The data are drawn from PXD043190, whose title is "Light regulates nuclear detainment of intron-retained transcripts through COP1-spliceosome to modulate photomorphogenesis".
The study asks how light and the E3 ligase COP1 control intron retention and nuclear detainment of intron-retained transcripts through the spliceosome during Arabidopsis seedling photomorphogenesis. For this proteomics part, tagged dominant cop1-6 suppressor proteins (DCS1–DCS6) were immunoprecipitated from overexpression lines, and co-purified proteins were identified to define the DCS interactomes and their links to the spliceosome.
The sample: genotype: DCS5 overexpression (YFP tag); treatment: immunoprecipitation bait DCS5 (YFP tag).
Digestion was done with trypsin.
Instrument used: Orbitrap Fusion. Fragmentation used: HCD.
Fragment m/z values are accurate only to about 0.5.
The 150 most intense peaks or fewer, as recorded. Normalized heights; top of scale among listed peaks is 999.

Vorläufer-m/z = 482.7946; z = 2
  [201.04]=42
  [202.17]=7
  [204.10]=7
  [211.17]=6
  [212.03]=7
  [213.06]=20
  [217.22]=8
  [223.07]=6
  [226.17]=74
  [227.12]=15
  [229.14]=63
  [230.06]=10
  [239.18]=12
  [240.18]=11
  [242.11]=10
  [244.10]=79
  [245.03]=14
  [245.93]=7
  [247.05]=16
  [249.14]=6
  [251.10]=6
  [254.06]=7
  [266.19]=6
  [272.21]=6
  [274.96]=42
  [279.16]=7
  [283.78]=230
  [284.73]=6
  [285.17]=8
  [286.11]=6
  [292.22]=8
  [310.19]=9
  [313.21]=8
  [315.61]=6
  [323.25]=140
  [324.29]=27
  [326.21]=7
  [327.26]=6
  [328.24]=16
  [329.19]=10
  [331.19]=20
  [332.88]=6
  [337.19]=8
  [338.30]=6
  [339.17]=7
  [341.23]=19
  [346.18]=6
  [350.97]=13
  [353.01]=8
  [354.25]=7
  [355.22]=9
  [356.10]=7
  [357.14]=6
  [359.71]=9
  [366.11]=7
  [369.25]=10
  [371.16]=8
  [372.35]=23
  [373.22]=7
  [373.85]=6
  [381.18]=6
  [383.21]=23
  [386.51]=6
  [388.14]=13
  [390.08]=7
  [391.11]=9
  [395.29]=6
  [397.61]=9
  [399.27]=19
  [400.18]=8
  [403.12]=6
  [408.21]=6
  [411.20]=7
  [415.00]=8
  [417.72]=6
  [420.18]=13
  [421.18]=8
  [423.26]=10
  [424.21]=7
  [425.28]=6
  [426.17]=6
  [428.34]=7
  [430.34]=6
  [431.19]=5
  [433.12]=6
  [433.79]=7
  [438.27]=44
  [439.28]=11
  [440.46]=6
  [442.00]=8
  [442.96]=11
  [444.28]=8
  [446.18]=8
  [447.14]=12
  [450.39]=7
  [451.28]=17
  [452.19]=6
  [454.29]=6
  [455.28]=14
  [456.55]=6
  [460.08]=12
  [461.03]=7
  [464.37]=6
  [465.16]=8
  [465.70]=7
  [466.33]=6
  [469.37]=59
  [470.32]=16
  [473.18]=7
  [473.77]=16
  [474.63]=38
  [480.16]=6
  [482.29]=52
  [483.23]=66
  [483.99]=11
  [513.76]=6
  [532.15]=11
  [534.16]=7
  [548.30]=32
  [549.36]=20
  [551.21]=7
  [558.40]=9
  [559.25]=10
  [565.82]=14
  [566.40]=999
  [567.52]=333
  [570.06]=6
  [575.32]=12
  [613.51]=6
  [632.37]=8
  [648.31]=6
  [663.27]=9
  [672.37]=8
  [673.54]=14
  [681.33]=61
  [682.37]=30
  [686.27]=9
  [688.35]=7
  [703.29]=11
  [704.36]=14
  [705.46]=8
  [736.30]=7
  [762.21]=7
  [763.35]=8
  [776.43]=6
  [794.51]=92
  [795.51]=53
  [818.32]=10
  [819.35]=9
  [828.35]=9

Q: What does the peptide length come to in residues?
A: Its length is 9 residues.

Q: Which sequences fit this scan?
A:
1. AVLDPPKPK (almost certain)

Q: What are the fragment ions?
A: 226.17 = y2-H2O; 244.10 = y2; 283.78 = y5^2+; 372.35 = y3; 373.22 = y3 13C; 469.37 = y4; 470.32 = y4 13C; 566.40 = y5; 567.52 = y5 13C; 681.33 = y6; 682.37 = y6 13C; 794.51 = y7; 795.51 = y7 13C

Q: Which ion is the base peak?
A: The peak at m/z 566.40 is assigned to y5, which represents the last 5 residues (PPKPK), charge 1+.